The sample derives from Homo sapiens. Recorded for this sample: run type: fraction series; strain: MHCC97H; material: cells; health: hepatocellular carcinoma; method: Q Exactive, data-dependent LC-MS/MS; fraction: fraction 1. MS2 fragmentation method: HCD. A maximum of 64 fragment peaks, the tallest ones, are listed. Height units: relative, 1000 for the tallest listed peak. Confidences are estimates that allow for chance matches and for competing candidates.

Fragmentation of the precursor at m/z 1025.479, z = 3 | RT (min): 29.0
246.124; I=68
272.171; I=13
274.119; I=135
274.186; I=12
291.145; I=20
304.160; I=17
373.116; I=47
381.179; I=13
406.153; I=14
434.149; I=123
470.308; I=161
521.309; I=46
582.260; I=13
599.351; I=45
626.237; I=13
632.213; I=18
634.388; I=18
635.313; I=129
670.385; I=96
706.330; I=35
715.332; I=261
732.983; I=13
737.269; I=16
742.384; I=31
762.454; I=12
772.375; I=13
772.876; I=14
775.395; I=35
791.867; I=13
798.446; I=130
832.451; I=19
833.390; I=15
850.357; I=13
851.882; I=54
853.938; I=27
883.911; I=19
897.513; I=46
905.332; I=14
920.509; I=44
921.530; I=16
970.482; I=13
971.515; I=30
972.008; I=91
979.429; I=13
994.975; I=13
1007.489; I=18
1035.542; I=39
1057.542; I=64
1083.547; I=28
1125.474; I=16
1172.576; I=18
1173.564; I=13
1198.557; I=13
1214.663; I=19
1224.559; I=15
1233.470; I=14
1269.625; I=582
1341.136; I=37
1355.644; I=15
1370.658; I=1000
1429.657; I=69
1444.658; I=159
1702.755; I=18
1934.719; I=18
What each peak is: y2+ +VR at 274.19, y4+ +PV at 470.31, y5+ +E at 599.35, y6+ +A at 670.39, y7+ +Q at 798.45, y8+ +V at 897.51, y9+ +C(cam) at 1057.54, y10+ +D at 1172.58, y11+ +P at 1269.63, y11++ at 635.31, y12+ +C(cam) at 1429.66, y12++ at 715.33, y14+ +SW at 1702.76, y14++ at 851.88, y21++ at 1173.56, y12-H2O++ at 706.33, internal SW-CO at 246.12, internal SW at 274.12, internal C(cam)PD at 373.12, internal SWC(cam) at 434.15
Assignment: (ac)-FAYFTGSKDAGGKSWC(cam)PDC(cam)VQAEPVVR
Chance of being right: 90%
Mods: acetylation on the N-terminus, carbamidomethylation on C16 and carbamidomethylation on C19
Chemical formula: C136H200N36O42S2
Backbone bonds with an ion: 12 of 26
Residues whose order the peaks leave open: F1-G6, S7-K13, S14-W15, P24-V25, V26-R27